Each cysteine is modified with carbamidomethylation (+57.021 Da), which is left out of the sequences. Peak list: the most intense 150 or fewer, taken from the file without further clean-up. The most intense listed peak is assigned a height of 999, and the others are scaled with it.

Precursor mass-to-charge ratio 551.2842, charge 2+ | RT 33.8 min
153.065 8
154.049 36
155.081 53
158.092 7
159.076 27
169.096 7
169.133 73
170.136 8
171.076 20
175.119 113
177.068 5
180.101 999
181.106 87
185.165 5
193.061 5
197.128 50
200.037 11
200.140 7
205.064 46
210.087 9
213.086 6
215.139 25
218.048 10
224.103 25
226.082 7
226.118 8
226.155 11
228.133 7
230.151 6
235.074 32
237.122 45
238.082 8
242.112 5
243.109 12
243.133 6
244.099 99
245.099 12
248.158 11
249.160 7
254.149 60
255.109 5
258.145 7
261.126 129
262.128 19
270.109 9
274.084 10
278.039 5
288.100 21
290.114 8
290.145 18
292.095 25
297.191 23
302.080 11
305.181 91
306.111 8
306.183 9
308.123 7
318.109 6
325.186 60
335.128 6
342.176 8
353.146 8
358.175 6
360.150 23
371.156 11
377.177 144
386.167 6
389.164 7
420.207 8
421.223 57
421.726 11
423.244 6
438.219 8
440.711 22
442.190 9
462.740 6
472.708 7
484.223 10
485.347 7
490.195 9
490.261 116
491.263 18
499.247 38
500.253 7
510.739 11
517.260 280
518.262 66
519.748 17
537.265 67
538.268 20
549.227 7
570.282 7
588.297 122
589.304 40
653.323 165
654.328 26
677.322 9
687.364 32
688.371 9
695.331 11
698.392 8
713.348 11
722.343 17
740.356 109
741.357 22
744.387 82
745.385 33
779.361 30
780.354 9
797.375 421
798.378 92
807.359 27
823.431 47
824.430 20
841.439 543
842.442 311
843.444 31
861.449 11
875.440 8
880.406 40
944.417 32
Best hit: LM(ox)PGVAPDGTK
Match confidence: very high, 99%
Chemical formula: C47H80N12O16S | Precursor error: +0.2 ppm | Matched intensity: 41% | Cleavages seen: 8 of 10 | Observed mass: 1100.554 Da
Fragment matches:
  155.08 int. PG
  159.08 int. GT
  169.10 int. AP
  197.13 b2-64
  213.09 int. PD
  228.13 int. GVA
  230.15 y2-18
  248.16 y2
  254.15 int. PGV
  261.13 b2
  262.13 b2 M+1
  270.11 int. PDG
  305.18 y3
  306.18 y3 M+1
  325.19 int. PGVA
  358.18 b3
  371.16 int. PDGT
  420.21 y4
  421.22 y9^2
  421.73 y9^2 M+1
  499.25 y5-18
  500.25 y5-18 M+1
  517.26 y5
  518.26 y5 M+1
  537.27 int. PGVAPD
  538.27 int. PGVAPD M+1
  570.28 y6-18
  588.30 y6
  589.30 y6 M+1
  687.36 y7
  688.37 y7 M+1
  744.39 y8
  745.39 y8 M+1
  823.43 y9-18
  824.43 y9-18 M+1
  841.44 y9
  842.44 y9 M+1
  843.44 y9 M+2

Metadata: Cleaved with trypsin. Acquisition instrument: Q Exactive.